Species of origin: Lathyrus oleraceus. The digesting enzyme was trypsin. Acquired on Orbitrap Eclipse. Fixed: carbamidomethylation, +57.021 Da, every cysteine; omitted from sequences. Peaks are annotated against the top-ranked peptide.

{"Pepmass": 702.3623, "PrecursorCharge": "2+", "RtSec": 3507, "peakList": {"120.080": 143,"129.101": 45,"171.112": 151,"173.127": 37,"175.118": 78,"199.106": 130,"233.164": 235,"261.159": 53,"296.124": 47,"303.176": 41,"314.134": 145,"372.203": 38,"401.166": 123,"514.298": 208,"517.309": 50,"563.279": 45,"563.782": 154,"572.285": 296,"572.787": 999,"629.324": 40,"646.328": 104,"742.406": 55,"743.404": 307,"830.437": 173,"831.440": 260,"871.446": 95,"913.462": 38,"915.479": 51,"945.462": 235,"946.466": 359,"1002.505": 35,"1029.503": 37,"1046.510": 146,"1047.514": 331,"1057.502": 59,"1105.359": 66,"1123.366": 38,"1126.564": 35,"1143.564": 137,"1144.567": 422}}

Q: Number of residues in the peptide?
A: 12 residues.

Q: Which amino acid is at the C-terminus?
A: R, arginine.

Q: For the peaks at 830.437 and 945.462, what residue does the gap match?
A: For a gap of 115.025, the match is aspartate (D), with residue mass 115.027.

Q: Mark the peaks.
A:
y1	175.118
y2	303.176
y4	517.309
y6	743.404
y6++	372.203
y7	830.437
y8	945.462
y9	1046.510
y10	1143.564
y10++	572.285
b2	261.159
y5-NH3	629.324
y10-H2O++	563.279
a2	233.164
int. PTD-H2O	296.124
int. PTD	314.134
int. PTDS	401.166
imm F	120.080

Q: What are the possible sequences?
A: LFPTDSPETLQR (confidence 99%)

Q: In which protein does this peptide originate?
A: Embryo defective 2759 (KIW84_053394, A0A9D5AIR1, Pisum sativum), residues 152 to 163.

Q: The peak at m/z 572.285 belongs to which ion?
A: m/z 572.285 is assigned as y10++, that is, the last 10 residues (PTDSPETLQR), charge 2+.